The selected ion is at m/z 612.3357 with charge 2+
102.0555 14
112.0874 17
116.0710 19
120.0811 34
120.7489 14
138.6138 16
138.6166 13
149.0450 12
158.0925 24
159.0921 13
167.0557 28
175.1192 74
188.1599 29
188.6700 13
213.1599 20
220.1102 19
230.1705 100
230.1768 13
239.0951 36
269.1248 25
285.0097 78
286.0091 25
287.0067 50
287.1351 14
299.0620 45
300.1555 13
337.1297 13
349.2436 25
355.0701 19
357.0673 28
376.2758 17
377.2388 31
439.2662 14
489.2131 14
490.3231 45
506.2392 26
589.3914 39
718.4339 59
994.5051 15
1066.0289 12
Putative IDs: {"(tmt)-FLVEAMER": 0.99}
Mods: a TMT 6/10/11-plex tag on the N-terminus | Elemental formula: C52[13C]4H91N12[15N]O15S | Matched intensity: 48% | Cleavages seen: 5 of 7 | Protein match: Ubiquitin carboxyl-terminal hydrolase 36 (scny, Q9VRP5) | Order not shown by the fragments: A5-E7
Peak annotations:
102.0555 14 Imm-E
112.0874 17 Imm-R-NH3
116.0710 19 ?
120.0811 34 Imm-F
120.7489 14 ?
138.6138 16 ?
138.6166 13 ?
149.0450 12 ?
158.0925 24 y1-NH3
159.0921 13 ?
167.0557 28 ?
175.1192 74 y1
188.1599 29 ?
188.6700 13 ?
213.1599 20 ?
220.1102 19 ?
230.1705 100 cleaved tag
230.1768 13 ?
239.0951 36 ?
269.1248 25 ?
285.0097 78 ?
286.0091 25 ?
287.0067 50 ?
287.1351 14 y2-NH3
299.0620 45 ?
300.1555 13 internal-VEA
337.1297 13 ?
349.2436 25 a1
355.0701 19 ?
357.0673 28 ?
376.2758 17 ?
377.2388 31 b1
439.2662 14 ?
489.2131 14 y4-NH3
490.3231 45 b2
506.2392 26 y4
589.3914 39 b3
718.4339 59 b4
994.5051 15 ?
1066.0289 12 ?

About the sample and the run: Derived from Drosophila melanogaster. Sample details: material: whole embryos; time: 3-5 h after egg laying (post-MZT); extract: iPOND streptavidin pull-down of EdU-labelled nascent chromatin; multiplexed conditions: EdU pulse and thymidine chase replicates. Digestion protease: trypsin. The fragments were produced by HCD.